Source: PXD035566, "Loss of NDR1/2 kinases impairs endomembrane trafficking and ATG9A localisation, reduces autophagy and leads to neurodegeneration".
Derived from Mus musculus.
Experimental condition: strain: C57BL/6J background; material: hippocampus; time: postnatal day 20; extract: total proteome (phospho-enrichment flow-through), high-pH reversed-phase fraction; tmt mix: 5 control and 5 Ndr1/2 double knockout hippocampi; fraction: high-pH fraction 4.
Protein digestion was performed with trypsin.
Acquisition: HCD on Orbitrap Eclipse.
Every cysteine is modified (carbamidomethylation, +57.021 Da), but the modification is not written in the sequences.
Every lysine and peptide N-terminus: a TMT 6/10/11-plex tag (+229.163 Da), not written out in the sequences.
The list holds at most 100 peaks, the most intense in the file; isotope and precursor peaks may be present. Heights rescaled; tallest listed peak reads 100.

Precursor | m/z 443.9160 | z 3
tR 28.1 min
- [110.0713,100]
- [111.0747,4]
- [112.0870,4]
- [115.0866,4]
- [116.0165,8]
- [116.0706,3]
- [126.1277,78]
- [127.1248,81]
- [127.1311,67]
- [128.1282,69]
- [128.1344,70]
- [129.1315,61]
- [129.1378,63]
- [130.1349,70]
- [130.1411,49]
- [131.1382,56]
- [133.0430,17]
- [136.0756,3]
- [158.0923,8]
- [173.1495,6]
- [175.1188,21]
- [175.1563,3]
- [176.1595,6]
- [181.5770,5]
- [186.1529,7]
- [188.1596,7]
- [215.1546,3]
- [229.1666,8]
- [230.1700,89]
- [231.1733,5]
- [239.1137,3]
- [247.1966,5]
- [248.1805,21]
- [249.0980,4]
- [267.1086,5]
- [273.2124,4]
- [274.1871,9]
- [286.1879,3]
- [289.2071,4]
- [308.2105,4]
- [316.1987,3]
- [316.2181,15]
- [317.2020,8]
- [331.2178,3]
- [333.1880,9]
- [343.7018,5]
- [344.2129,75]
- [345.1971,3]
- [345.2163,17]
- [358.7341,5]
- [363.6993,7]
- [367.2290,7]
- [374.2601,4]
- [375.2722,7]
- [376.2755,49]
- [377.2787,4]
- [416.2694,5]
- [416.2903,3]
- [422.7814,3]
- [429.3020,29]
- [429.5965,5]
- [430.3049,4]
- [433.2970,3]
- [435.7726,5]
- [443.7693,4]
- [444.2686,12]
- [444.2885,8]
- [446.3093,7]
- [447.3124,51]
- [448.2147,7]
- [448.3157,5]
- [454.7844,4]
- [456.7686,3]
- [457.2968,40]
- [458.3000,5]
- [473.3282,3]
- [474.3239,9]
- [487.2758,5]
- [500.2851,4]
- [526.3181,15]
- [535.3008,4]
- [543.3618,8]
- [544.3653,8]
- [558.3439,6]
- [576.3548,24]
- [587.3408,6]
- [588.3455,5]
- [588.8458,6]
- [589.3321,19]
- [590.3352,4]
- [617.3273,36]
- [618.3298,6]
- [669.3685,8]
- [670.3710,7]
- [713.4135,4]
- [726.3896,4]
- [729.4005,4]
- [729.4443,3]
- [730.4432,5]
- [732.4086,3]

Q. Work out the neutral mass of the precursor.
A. From (m/z − 1.00728) × 3 we get 1328.726 Da.

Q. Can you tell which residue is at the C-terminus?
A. It is lysine (K).

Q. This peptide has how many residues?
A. Residue count: 7.

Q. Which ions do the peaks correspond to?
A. 376.2755 (y1 +K), 447.3124 (y2 +A), 576.3548 (y3 +E), 713.4135 (y4 +H), 344.2129 (b1 +N), 457.2968 (b2 +I), 617.3273 (b3 +C), 558.3439 (y3-18), 316.2181 (a1), 429.3020 (a2), 589.3321 (a3), 239.1137 (internal HE-28), 249.0980 (internal HE-18), 267.1086 (internal HE), 110.0713 (Imm-H), 133.0430 (Imm-C(cam)), 230.1700 (whole tag), 126.1277 (reporter ion), 127.1248 (reporter ion), 127.1311 (reporter ion), 128.1282 (reporter ion), 128.1344 (reporter ion), 129.1315 (reporter ion), 129.1378 (reporter ion), 130.1349 (reporter ion), 130.1411 (reporter ion), 131.1382 (reporter ion), 111.0747 (Imm-H M+1), 231.1733 (whole tag M+1), 345.2163 (b1 M+1), 377.2787 (y1 M+1), 430.3049 (a2 M+1), 448.3157 (y2 M+1), 458.3000 (b2 M+1), 590.3352 (a3 M+1), 618.3298 (b3 M+1)

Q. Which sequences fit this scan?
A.
1) NICHEAK: very strong, 99%

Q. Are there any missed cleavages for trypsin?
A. Zero missed sites.